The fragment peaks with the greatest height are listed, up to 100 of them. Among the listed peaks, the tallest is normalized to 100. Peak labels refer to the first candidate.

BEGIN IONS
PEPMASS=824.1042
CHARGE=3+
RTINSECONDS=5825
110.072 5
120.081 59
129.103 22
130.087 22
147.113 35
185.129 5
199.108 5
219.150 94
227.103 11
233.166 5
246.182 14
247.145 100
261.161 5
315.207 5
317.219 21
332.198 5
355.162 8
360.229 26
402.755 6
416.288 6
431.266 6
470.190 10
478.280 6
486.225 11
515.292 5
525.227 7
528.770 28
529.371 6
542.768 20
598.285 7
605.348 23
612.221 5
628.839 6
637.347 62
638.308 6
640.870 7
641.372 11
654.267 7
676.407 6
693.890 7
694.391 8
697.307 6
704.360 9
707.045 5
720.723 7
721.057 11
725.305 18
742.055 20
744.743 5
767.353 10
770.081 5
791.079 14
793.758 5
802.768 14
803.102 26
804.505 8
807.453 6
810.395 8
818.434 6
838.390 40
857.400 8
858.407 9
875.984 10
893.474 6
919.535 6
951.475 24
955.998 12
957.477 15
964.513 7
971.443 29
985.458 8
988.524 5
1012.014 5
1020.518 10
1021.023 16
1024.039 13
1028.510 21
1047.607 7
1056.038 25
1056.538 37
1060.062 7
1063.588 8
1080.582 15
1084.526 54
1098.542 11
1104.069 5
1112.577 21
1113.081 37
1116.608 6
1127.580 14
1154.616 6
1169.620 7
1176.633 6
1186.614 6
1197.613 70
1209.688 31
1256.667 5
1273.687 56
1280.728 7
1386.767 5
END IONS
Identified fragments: 147.113 y1 +K | 246.182 y2 +V | 317.219 y3 +A | 416.288 y4 +V | 529.371 y5 +L | 676.407 y6 +M[Oxidation] | 804.505 y7 +K | 402.755 y7++ | 919.535 y8 +D | 1176.633 y10 +EQ | 1273.687 y11 +P | 637.347 y11++ | 1386.767 y12 +L | 693.890 y12++ | 807.453 y14++ +NL | 875.984 y15++ +H | 955.998 y16++ +C[Carbamidomethyl] | 1020.518 y17++ +E | 1056.038 y18++ +A | 704.360 y18+++ | 1112.577 y19++ +L | 742.055 y19+++ | 791.079 y20+++ +F | 247.145 b2 +VF | 360.229 b3 +L | 431.266 b4 +A | 857.400 b7 +EC[Carbamidomethyl]H | 971.443 b8 +N | 486.225 b8++ | 1084.526 b9 +L | 542.768 b9++ | 1197.613 b10 +L | 129.103 y1-H2O | 130.087 y1-NH3 | 515.292 y9-H2O++ | 1209.688 y11-CH4SO | 1256.667 y11-NH3 | 605.348 y11-CH4SO++ | 628.839 y11-NH3++ | 988.524 y17-CH4SO++ | 1012.014 y17-NH3++ | 1024.039 y18-CH4SO++ | 1080.582 y19-CH4SO++ | 219.150 a2 | 1056.538 a9 | 1169.620 a10 | 802.768 precursor-CH4SO+++ | 818.434 precursor-NH3+++ | 185.129 internal LA | 199.108 internal PE-CO | 227.103 internal PE | 233.166 internal FL-CO | 261.161 internal FL | 332.198 internal FLA | 355.162 internal PEQ | 470.190 internal PEQD | 478.280 internal HNLL | 525.227 internal C[Carbamidomethyl]HNL | 598.285 internal PEQDK | 110.072 imm H | 120.081 imm F | 694.391 y12++ 13C | 803.102 precursor-CH4SO+++ 13C | 1021.023 y17++ 13C | 1113.081 y19++ 13C
Proposed sequence: VFLAEC[Carbamidomethyl]HNLLPEQDKM[Oxidation]LVAVK
Est. probability: 99%
Also possible: none
Modified residues: carbamidomethylation on C6 and oxidation on M16
Formula: C110H180N28O32S2
Matched intensity: 77%
Bond coverage: 19 of 20
Measured neutral mass: 2469.291 Da

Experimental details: Sample from Homo sapiens. Triple SILAC (Lys0/Arg0, Lys4/Arg6, Lys8/Arg10) labelling; phosphopeptides enriched by SCX fractionation with TiO2 or by phosphotyrosine immunoprecipitation; proteome fractionated into 10 fractions; TrkA interactome pull-down; LC-MS/MS on Q Exactive. Sample conditions: strain: SH-SY5Y; material: cells; genotype: tetracycline-inducible TrkA expression, induced; treatment: NGF, unstimulated control (SILAC mix); method: Q Exactive, triple SILAC labelling; extract: TrkA interactome pull-down; silac time points: 0, 5, 10 min. Digestion of the proteins employed trypsin. Fragmentation was carried out by HCD.